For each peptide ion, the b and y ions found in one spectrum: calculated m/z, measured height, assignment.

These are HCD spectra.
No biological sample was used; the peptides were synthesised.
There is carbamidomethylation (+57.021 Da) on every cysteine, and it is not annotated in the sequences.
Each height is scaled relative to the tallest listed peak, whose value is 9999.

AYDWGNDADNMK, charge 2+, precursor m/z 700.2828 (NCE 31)
147.113 [886] (y_1)
235.108 [2868] (b_2)
278.153 [918] (y_2)
350.135 [3449] (b_3)
392.196 [2057] (y_3)
507.223 [1385] (y_4)
525.719 [262] (y_9²⁺)
536.214 [395] (b_4)
578.260 [2019] (y_5)
593.235 [183] (b_5)
693.287 [1368] (y_6)
807.330 [1799] (y_7)
864.352 [9999] (y_8)
1050.431 [3718] (y_9)
1165.458 [4824] (y_10)

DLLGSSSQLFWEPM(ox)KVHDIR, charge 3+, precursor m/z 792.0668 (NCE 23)
175.119 [3591] (y_1)
229.118 [6713] (b_2)
288.203 [2358] (y_2)
342.202 [2132] (b_3)
399.224 [1235] (b_4)
506.274 [1350] (y_8²⁺)
663.835 [956] (y_10²⁺)
788.378 [2058] (b_8)
868.422 [2646] (b_15²⁺)
901.456 [2046] (y_14²⁺)
901.463 [2046] (b_9)
944.972 [1533] (y_15²⁺)
988.488 [2201] (y_16²⁺)
1016.999 [9999] (y_17²⁺)
1048.531 [5805] (b_10)
1073.541 [4746] (y_18²⁺)

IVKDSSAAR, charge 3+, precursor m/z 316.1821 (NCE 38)
175.119 [9999] (y_1)
246.156 [1286] (y_2)
317.193 [1289] (y_3)
491.257 [3586] (y_5)
606.284 [5331] (y_6)
734.379 [795] (y_7)

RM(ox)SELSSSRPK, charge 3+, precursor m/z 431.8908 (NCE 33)
147.113 [1669] (y_1)
244.166 [2084] (y_2)
287.669 [850] (y_5²⁺)
304.144 [950] (b_2)
331.185 [748] (y_6²⁺)
391.176 [1689] (b_3)
487.299 [3486] (y_4)
520.218 [9999] (b_4)
574.331 [5170] (y_5)
633.302 [2717] (b_5)
661.363 [8066] (y_6)
774.447 [725] (y_7)